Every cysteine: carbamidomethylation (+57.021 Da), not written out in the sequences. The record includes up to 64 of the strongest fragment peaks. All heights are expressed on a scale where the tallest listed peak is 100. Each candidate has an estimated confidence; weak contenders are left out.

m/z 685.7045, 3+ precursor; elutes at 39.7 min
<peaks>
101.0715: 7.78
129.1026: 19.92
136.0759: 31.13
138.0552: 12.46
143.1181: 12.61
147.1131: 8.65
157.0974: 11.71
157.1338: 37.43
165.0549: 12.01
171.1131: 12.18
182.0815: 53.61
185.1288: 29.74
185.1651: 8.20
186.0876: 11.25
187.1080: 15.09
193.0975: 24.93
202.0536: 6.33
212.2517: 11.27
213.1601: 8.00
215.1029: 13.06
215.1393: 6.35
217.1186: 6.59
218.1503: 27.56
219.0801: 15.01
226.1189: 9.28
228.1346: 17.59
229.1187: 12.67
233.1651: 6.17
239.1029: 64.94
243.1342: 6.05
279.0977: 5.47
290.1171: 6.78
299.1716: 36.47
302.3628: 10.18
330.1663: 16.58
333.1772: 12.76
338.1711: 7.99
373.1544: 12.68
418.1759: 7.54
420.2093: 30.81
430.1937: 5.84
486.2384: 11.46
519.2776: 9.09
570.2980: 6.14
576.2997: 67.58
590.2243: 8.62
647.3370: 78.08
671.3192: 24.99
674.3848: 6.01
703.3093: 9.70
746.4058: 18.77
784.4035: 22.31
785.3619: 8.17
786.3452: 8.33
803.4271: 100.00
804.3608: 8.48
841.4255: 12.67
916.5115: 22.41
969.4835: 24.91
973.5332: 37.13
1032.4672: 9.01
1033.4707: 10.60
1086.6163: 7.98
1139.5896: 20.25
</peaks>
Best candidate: AINPQM(+15.99)IGQLGLGVAGVSDAK (99%)
Molecular formula: C88H151N25O29S
Theoretical neutral mass: 2054.0830 Da
Precursor error: +4.2 ppm
Matched intensity: 64%
Bond coverage: 17 of 20
Stretches of unproven order: A1-I2, P4-M6
Explained peaks: 101.07 = imm(Q) | 129.10 = y1-H2O+ | 143.12 = IG-CO internal | 147.11 = y1+ | 157.10 = GV internal | 157.13 = a2+ | 171.11 = IG internal | 185.13 = b2+ | 186.09 = GQ internal | 187.11 = VS internal | 218.15 = y2+ | 226.12 = PQ internal | 228.13 = IN internal | 299.17 = b3+ | 333.18 = y3+ | 373.15 = PQM(+15.99) internal | 420.21 = y4+ | 486.24 = PQM(+15.99)I internal | 519.28 = y5+ | 576.30 = y6+ | 647.34 = y7+ | 671.32 = b6+ | 746.41 = y8+ | 784.40 = b7+ | 803.43 = y9+ | 841.43 = b8+ | 916.51 = y10+ | 969.48 = b9+ | 973.53 = y11+ | 1086.62 = y12+ | 1139.59 = b11+

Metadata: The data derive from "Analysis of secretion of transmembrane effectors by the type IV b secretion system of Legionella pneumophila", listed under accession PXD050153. The biological material was derived from Legionella pneumophila. The protease here was trypsin. Data were collected with HCD fragmentation on Q Exactive.